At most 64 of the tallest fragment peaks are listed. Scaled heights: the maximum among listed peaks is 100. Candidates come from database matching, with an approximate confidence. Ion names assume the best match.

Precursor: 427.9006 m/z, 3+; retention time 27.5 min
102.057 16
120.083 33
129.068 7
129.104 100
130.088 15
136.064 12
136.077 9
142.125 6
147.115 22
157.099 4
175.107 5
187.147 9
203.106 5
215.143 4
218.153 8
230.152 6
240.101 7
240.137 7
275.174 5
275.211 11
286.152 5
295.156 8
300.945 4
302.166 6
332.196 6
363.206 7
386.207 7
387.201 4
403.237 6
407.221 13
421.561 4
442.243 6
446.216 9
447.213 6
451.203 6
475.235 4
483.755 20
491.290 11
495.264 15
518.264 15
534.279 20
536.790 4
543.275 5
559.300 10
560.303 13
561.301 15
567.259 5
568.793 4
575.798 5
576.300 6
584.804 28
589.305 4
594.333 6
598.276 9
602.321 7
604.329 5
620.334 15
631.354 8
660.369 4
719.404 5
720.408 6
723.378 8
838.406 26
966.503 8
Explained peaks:
* 147.115 = y1 +K
* 218.153 = y2 +A
* 332.196 = y3 +N
* 495.264 = y4 +Y
* 594.333 = y5 +V
* 723.378 = y6 +E
* 838.406 = y7 +D
* 966.503 = y8 +K
* 483.755 = y8++
* 534.279 = y9++ +T
* 584.804 = y10++ +T
* 215.143 = b2 +IT
* 129.104 = y1-H2O
* 130.088 = y1-NH3
* 575.798 = y10-H2O++
* 187.147 = a2
* 102.057 = Imm-E
* 136.077 = Imm-Y
* 576.300 = y10-H2O++ M+1
Peptide call: ITTKDEVYNAK
Confidence: 99%
Close rivals: -
Elemental formula: C56H92N14O20 | Theoretical neutral mass: 1280.6612 Da | Mass error: +14.6 ppm | Share of listed intensity explained: 49% | Residues whose order the peaks leave open: none
Apparently also in the isolation window: KMDALVESEKK/3 at m/z 426.57, with y2 275.211, b4 446.216, y4 491.290, b5 559.300, y5 620.334, y6 719.404

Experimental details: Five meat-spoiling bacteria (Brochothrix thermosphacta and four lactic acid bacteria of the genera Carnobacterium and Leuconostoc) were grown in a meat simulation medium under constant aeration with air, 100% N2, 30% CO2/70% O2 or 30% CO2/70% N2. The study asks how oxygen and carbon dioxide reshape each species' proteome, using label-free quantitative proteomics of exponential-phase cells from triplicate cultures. Experimental condition: material: bacterial cells; medium: meat simulation medium; time: exponential growth phase. Cleaved with trypsin. Spectra were recorded on Q Exactive HF-X using HCD fragmentation.